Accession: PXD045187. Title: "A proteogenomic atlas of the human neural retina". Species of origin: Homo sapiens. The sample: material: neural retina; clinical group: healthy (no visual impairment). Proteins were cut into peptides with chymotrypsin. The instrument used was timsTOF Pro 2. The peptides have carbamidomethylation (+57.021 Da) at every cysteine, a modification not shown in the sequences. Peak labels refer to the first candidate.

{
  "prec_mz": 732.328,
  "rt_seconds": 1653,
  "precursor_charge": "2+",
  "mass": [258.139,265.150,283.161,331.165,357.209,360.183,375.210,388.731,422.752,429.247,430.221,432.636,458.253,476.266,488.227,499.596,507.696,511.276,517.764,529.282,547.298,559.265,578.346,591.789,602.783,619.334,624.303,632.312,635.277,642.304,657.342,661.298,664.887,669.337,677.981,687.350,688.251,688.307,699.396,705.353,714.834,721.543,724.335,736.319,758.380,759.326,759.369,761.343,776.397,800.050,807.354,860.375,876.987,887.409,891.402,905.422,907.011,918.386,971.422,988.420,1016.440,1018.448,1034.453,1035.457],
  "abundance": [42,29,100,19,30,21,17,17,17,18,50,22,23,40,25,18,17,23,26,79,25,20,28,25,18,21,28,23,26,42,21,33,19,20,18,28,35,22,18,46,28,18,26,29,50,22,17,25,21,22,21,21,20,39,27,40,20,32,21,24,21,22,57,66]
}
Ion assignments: {"559.27": "y4", "688.31": "y5", "759.33": "y6", "860.38": "y7", "988.42": "y9", "547.30": "b6", "705.35": "b8", "776.40": "b9", "905.42": "b10", "1034.45": "b11", "529.28": "b6-H2O", "687.35": "b8-H2O", "758.38": "b9-H2O", "887.41": "b10-H2O", "1016.44": "b11-H2O", "331.17": "int(TAGT)", "1035.46": "b11 isotope"}
Best hit: TSSVTAGTAEEFTY (confidence 90%)
Calculated monoisotopic mass: 1462.6464 Da; Bonds covered: 7 of 13; Organism: Homo sapiens